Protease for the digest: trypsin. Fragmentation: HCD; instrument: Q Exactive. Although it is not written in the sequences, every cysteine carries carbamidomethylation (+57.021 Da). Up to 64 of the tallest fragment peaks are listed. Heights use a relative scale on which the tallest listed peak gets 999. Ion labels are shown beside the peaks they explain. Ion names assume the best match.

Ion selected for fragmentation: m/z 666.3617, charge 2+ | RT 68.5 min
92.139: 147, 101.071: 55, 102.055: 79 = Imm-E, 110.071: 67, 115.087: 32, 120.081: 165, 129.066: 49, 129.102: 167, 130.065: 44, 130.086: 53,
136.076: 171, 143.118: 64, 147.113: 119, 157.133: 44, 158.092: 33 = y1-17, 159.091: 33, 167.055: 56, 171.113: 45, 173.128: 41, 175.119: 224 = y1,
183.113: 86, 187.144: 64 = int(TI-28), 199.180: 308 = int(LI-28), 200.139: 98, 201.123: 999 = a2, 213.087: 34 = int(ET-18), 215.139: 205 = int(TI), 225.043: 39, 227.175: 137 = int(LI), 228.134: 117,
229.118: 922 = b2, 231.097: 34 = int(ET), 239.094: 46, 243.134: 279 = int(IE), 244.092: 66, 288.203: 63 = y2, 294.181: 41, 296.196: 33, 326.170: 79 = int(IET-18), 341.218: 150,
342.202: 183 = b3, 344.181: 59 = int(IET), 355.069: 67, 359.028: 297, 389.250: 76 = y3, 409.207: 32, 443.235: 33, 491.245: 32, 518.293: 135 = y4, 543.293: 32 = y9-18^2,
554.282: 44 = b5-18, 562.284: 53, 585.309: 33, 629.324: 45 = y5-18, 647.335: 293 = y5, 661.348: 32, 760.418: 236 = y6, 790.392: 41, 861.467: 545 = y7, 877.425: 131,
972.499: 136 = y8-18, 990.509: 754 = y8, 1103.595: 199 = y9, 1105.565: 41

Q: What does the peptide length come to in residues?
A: A total of 11 residues.

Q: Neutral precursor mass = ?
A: Taking the proton mass 1.00728 off the m/z and then multiplying by 2 gives 1330.709 Da.

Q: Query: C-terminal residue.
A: The residue is arginine (R).

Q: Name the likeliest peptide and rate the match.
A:
* DLIETIEETLR (0.90)

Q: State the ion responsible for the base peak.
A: The peak at m/z 201.123 is a2: the first 2 residues (DL), charge 1+, minus CO.

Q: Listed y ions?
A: y1, y2, y3, y4, y5, y6, y7, y8 and y9.

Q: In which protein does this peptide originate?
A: Toxic anion resistance family protein (Cst_c05840, L7VM90, Thermoclostridium stercorarium), residues 327 to 337.